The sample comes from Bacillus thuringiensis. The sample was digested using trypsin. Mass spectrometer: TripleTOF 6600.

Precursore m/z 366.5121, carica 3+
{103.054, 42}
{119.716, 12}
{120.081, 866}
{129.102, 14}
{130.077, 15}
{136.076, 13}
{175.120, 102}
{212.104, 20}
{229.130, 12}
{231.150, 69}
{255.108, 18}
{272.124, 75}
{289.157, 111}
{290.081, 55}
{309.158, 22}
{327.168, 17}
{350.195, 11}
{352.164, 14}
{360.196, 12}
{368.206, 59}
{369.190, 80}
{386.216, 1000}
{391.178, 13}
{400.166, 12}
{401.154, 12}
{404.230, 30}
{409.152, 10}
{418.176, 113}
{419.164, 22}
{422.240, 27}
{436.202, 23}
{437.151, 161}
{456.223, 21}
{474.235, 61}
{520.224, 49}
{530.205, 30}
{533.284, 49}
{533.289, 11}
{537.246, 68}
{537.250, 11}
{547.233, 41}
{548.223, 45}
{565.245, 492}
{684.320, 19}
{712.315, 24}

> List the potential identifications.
{"KC[+57.0215]EFFPNR": "confident"}

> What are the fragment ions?
m/z 175.120: y1
m/z 386.216: y3
m/z 533.284: y4
m/z 418.176: b3
m/z 565.245: b4
m/z 712.315: b5
m/z 368.206: y3-18
m/z 369.190: y3-17
m/z 400.166: b3-18
m/z 401.154: b3-17
m/z 547.233: b4-18
m/z 548.223: b4-17
m/z 537.250: a4
m/z 684.320: a5
m/z 212.104: internal PN
m/z 290.081: internal C[+57.0215]E
m/z 437.151: internal C[+57.0215]EF
m/z 120.081: imm F